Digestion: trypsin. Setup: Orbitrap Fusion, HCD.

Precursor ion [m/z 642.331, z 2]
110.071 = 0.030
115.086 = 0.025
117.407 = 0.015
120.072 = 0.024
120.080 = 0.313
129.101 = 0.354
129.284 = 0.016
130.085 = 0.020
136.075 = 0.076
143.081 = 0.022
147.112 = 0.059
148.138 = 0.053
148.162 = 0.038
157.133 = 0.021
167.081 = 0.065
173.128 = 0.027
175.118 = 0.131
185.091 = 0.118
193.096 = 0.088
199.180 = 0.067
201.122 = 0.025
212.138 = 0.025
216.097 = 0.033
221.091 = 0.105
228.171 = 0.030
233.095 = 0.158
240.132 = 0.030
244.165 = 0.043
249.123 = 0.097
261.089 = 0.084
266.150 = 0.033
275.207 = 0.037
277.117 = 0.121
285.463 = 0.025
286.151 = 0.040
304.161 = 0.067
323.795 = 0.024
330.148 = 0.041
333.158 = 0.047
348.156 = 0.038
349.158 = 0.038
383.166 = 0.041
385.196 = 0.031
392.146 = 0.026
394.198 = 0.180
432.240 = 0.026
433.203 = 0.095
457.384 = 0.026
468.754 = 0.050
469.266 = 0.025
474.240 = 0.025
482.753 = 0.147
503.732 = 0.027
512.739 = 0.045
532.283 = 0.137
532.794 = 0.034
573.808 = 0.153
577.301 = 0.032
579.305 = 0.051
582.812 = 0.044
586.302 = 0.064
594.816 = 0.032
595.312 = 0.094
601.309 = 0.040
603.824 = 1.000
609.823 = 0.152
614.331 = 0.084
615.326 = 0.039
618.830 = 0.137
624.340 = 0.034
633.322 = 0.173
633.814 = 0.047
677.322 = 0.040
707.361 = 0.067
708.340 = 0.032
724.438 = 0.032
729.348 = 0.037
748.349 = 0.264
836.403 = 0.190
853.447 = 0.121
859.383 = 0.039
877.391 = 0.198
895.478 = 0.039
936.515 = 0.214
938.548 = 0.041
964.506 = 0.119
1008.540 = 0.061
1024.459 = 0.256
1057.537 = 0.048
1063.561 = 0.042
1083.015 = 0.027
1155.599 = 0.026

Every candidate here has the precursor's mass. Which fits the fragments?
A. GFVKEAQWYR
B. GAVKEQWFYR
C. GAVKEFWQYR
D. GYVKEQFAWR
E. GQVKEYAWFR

Option D.

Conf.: 0.99
Labelled peaks:
immonium F 120.08
immonium Y 136.08
y1 175.12
a2 193.10
b2 221.09
y3 432.24
y7-NH3^2+ 474.24
y7^2+ 482.75
y8^2+ 532.28
b5 577.30
y4 579.31
p-H2O^2+ 633.32
p-NH3^2+ 633.81
y5 707.36
y6 836.40
y7 964.51
y8 1063.56
Another precursor seems to contribute: EMFEDTVEER (2+), giving b2 261.09, y2 304.16, y3 433.20, y6 748.35, y7 877.39, y8 1024.46